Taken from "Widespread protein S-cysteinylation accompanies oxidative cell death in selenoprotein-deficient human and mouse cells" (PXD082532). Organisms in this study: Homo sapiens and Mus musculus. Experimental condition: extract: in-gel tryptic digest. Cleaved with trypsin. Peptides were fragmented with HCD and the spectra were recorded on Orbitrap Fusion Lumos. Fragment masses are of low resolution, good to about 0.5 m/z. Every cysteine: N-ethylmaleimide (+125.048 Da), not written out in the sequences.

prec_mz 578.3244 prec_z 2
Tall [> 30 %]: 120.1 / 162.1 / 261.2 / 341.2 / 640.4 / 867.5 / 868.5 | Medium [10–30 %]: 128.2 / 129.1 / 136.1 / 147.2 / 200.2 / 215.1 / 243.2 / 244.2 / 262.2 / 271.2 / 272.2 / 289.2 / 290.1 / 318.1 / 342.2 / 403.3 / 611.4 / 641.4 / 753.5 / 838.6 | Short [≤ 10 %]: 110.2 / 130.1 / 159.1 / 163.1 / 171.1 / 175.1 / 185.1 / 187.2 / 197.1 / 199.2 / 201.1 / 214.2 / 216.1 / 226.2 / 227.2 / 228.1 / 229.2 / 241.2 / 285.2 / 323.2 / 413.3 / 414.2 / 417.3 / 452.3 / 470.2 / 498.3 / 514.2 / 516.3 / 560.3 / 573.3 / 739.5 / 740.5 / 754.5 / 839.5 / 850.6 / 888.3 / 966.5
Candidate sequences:
- [Acetyl]-FVNLGIEPPK (confidence 0.80)
Fragment annotation: y3 (341.2), a1 (162.1), a2 (261.2), y8 (867.5), F immonium (120.1), y8 M+1 (868.5), y6 (640.4), b2 (289.2), b3 (403.3), y7 (753.5), y2 (244.2), y6 M+1 (641.4), b2-NH3 (272.2), b2-H2O (271.2), y1 (147.2), y2-NH3 (227.2), y4 (470.2), y4-H2O (452.3), y3-H2O (323.2), y2-H2O (226.2), b4 (516.3), b5 (573.3), y9 (966.5), b4-H2O (498.3), y7 M+1 (754.5)